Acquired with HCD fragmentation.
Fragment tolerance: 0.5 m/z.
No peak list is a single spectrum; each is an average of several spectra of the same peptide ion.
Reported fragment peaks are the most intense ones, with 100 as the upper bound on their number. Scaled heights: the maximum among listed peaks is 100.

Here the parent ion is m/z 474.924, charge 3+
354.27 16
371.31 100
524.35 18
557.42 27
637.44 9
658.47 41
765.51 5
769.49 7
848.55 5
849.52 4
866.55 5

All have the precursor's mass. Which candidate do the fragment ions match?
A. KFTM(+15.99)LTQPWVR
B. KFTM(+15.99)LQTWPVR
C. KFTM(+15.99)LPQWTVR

B (KFTM(+15.99)LQTWPVR). The b and y ions that match come to 4 for A, 7 for B and 2 for C.

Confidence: 0.99
Interpreted peaks:
371.31 → y(3)
658.47 → y(5)
557.42 → y(4)
524.35 → b(4)
354.27 → y(3)-NH3
637.44 → b(5)
769.49 → y(6)-NH3
866.55 → b(7)
848.55 → b(7)-H2O
765.51 → b(6)